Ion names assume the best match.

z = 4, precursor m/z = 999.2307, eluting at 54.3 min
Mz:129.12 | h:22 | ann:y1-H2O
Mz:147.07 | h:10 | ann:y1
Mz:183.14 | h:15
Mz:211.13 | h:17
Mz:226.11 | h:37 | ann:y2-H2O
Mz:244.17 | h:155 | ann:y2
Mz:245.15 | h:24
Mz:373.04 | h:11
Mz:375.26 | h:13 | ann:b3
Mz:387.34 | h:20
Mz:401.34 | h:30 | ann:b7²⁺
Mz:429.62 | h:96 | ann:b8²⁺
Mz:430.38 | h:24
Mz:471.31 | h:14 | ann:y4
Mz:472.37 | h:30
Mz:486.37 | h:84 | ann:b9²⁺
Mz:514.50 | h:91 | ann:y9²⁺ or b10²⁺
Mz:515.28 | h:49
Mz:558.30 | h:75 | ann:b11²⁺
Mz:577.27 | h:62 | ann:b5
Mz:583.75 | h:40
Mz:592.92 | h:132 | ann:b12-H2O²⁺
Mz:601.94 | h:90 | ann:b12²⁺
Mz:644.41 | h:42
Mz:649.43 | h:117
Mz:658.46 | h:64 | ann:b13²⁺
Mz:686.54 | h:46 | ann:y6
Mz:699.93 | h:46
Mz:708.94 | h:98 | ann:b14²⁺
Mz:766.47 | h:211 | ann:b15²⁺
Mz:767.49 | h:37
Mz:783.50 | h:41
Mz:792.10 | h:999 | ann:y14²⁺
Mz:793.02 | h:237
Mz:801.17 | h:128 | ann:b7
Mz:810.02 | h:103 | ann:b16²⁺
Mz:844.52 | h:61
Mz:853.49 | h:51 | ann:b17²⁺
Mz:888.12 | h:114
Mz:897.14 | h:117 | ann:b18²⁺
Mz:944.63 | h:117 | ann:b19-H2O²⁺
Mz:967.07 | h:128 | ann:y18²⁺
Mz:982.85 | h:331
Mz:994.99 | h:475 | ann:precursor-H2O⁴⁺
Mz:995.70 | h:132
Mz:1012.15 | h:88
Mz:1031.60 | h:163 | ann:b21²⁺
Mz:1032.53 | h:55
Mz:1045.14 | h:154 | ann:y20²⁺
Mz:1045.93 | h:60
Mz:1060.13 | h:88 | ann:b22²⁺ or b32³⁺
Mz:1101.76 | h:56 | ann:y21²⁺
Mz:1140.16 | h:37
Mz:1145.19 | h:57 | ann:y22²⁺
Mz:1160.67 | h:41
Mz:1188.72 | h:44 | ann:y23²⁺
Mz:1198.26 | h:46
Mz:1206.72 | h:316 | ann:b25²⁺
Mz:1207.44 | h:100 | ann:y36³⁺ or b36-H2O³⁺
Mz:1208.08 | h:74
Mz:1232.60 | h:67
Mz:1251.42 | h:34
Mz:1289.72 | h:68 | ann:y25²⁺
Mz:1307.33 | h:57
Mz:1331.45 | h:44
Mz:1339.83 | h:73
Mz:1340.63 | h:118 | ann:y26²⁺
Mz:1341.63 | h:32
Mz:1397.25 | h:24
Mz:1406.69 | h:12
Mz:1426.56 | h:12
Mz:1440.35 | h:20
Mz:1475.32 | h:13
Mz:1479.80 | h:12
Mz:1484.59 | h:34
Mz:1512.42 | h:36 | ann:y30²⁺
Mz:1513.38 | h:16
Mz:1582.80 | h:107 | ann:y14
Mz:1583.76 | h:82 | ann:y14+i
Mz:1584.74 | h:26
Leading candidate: AFRSDSHGLGSSLTDSSSLGVGASC(diox)RPSSQPIMSQNLPK
ID confidence: 0.65
Close rivals: AFRSDSHGLGSSLTDSSSLGVGASCRPSSQPIM(diox)SQNLPK, probability 0.15

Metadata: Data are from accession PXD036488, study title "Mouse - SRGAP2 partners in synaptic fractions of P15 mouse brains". This sample is of Mus musculus origin. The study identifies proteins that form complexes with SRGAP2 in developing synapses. Experimental condition: strain: Swiss; material: brain synaptic membrane fraction; time: postnatal day 15; extract: co-immunoprecipitation, on-bead tryptic digest. Digestion: trypsin. Acquired on Orbitrap Fusion with HCD. Fragment m/z values are accurate only to about 0.5.